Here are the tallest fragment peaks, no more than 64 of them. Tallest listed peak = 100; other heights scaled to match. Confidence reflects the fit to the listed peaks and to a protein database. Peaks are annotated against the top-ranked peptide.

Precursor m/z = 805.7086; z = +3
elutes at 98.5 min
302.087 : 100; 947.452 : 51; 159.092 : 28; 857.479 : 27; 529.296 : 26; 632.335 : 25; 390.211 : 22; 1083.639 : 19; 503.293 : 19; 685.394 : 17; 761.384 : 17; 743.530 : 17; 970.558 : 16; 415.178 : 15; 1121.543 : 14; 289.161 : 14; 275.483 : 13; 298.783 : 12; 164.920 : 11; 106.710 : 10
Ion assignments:
289.161 y2 +NR
390.211 y3 +T
503.293 y4 +L
632.335 y5 +E
761.384 y6 +E
947.452 y7 +W
1121.543 b10
159.092 imm. W
Possible peptides:
1. LLHIESPESDMSEWEELTNR (prob. 90%)
From protein: CTP synthase (pyrG, A0A3S6QNI2) | Organism: Liquorilactobacillus hordei | Neutral mass: 2414.104 Da

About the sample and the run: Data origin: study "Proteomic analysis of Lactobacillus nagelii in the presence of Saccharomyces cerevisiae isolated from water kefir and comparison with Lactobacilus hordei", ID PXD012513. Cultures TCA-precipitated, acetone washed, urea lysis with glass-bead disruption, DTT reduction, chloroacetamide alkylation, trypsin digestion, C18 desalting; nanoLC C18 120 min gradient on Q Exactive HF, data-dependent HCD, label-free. Conditions of this sample: organism: Liquorilactobacillus hordei; strain: TMW 1.1822; material: whole culture cells; treatment: none (single culture); time: 10 hour; medium: water kefir medium. The digest was prepared with trypsin. The spectra come from Q Exactive HF, and fragmentation was by HCD.